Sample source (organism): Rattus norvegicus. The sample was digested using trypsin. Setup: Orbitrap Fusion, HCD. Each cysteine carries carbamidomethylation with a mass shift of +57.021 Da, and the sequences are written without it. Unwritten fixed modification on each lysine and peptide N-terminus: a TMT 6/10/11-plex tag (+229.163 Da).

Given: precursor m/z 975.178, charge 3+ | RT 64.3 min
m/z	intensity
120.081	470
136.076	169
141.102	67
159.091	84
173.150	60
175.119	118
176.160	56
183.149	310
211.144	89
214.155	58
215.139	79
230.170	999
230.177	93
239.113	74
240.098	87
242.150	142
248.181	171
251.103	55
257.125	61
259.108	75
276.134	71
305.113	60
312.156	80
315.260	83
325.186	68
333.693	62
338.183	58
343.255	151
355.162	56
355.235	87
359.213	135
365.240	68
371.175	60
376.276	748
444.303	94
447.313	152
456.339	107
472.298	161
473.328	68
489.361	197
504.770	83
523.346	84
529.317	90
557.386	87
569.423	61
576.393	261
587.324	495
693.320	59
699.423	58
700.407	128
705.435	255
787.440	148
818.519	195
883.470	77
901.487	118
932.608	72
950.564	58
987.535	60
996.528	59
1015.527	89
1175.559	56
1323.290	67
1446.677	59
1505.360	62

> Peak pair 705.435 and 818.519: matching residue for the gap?
The difference is 113.084, which corresponds to leucine or isoleucine (L/I), residue mass 113.084.

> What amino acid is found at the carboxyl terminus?
Lysine [K].

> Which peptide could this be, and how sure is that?
ELDLSNNCM(+15.99)GDTGVLQLLESLK
Confidence: secure, 99%

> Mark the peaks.
cleaved tag at 230.17, y_1 at 376.28, b_3 at 587.32, y_3 at 576.39, y_4 at 705.44, y_2 at 489.36, y_5 at 818.52, b_2 at 472.30, b_5 at 787.44, b_1 at 359.21, b_4 at 700.41, b_6 at 901.49, a_2 at 444.30, b_7 at 1015.53, internal LQL at 355.24, b_6-H2O at 883.47, a_7 at 987.54, b_8 at 1175.56

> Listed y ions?
y1, y2, y3, y4 and y5.

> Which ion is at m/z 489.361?
m/z: 489.361 | Ion: y_2 | Description: the last 2 residues (LK), charge 1+

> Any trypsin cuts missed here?
No site was missed.

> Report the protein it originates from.
Ribonuclease inhibitor (Rnh1, A6HXQ3), residues 433 to 454.